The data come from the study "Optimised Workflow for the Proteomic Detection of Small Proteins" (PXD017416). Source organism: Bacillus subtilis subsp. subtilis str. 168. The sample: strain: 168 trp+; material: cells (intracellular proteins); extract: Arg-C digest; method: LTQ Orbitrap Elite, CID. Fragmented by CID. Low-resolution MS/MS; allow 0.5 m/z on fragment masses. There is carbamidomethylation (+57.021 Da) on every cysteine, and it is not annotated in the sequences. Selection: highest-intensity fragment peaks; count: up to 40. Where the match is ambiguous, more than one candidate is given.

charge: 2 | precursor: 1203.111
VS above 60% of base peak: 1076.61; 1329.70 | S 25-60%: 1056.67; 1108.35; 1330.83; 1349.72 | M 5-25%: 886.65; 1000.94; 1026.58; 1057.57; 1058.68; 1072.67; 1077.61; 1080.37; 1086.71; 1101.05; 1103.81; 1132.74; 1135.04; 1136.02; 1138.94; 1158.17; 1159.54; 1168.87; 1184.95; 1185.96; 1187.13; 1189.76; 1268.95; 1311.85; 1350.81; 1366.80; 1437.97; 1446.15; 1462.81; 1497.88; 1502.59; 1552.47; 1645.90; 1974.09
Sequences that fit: {"GFVAPSGVDLICIPAFTDIQIDG": "highly likely"}
Elemental formula: C109H169N25O34S
Precursor neutral mass: 2404.207 Da
Order taken from the database: G1-L10, P14-A15, F16-I19, Q20-G23
Ions assigned:
b11: 1056.67
b11 13C: 1057.57
y10: 1076.61
y10 13C: 1077.61
y11: 1189.76
b13-H2O: 1311.85
b13: 1329.70
b13 13C: 1330.83
y12: 1349.72
y12 13C: 1350.81
y13: 1462.81
b15: 1497.88
b19: 1974.09